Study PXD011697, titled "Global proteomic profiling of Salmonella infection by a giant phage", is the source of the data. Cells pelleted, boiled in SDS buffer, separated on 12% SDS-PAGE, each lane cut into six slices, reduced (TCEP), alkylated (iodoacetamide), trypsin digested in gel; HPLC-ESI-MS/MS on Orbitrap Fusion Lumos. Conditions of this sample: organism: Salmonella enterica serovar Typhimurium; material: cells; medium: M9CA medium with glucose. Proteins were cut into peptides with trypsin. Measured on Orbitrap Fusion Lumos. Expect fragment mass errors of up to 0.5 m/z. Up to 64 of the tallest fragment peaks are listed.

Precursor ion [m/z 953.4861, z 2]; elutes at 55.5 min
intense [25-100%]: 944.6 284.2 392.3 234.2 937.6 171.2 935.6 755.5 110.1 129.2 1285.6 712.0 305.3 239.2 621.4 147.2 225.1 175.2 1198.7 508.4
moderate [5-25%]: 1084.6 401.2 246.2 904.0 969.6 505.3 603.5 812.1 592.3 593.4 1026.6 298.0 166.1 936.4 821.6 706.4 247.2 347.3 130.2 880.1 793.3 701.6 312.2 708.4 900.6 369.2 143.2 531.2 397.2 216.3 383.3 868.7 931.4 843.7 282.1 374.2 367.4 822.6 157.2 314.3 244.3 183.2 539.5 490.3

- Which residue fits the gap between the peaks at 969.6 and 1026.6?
  Gap of 57.0 observed, consistent with residue mass 57.0 for glycine (G).

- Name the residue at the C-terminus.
  Lysine, symbol K.

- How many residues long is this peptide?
  The peptide has 19 residues.

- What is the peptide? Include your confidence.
    VALLSHSNFGSSNSLSASK 99%

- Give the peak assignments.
  110.1 is imm(H), 129.2 is y1-18, 143.2 is a2, 147.2 is y1, 171.2 is b2, 216.3 is y2-18, 234.2 is y2, 284.2 is b3, 305.3 is y3, 392.3 is y4, 397.2 is b4, 505.3 is y5, 592.3 is y6, 603.5 is b6-18, 621.4 is b6, 701.6 is b14^2, 706.4 is y7, 708.4 is b7, 712.0 is y14^2, 755.5 is y15^2, 812.1 is y16^2, 868.7 is y17^2, 904.0 is y18^2, 937.6 is y10, 944.6 is parent-18^2, 969.6 is b9, 1026.6 is b10, 1084.6 is y11, 1198.7 is y12, 1285.6 is y13

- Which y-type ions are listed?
  y1, y2, y3, y4, y5, y6, y7, y10, y11, y12, y13, y14, y15, y16, y17 and y18.

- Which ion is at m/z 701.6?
  The peak at m/z 701.6 is b14^2: the first 14 residues (VALLSHSNFGSSNS), charge 2+.

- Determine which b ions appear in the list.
  b2, b3, b4, b6, b7, b9, b10 and b14.

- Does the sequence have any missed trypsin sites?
  There are none.